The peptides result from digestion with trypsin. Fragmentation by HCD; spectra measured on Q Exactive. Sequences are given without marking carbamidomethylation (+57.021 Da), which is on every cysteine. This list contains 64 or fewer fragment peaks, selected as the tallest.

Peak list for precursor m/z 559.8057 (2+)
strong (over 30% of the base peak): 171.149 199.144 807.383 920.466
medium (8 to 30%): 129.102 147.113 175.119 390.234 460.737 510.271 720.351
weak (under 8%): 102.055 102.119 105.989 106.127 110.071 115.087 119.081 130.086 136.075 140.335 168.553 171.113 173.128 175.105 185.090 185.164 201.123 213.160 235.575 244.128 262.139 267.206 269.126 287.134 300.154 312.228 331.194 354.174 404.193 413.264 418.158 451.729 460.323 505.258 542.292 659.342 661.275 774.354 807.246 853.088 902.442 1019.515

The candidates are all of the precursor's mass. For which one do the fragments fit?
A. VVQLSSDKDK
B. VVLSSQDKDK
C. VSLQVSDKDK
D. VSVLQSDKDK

The answer is B.

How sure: 99%
Assignments: 171.15 -> a(2), 920.47 -> y(8), 199.14 -> b(2), 807.38 -> y(7), 460.74 -> y(8)²⁺, 129.10 -> y(1)-H2O, 720.35 -> y(6), 147.11 -> y(1), 510.27 -> y(9)²⁺, 390.23 -> y(3), 244.13 -> y(2)-H2O, 185.16 -> internal VL-CO, 262.14 -> y(2), 505.26 -> y(4), 404.19 -> y(7)²⁺, 130.09 -> y(1)-NH3, 312.23 -> b(3), 451.73 -> y(8)-H2O²⁺, 201.12 -> internal LS, 173.13 -> internal LS-CO, 418.16 -> internal SSQD, 213.16 -> internal VL